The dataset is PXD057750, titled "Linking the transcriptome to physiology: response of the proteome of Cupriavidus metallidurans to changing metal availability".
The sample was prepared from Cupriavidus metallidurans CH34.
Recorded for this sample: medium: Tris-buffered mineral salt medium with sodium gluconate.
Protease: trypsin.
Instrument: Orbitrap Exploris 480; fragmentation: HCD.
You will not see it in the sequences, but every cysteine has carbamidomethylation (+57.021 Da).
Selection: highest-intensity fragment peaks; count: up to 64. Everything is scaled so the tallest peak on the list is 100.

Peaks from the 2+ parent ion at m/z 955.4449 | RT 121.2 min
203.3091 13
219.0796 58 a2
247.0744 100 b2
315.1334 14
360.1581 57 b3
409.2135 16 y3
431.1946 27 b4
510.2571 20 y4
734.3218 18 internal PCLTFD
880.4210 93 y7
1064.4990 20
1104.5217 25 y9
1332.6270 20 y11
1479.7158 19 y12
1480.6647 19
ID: DMIAFDISHPCLTFDK
Chance of being right: 99%
PTMs: only the fixed ones
Elemental formula: C85H128N20O26S2
Error: +0.1 ppm
Intensity explained: 87%
Cleavages seen: 8 of 15
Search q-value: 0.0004
Protein's organism: Cupriavidus metallidurans
Measured neutral mass: 1908.875 Da
Stretches of unproven order: D1-M2, D6-I7, S8-H9, P10-L12, F14-K16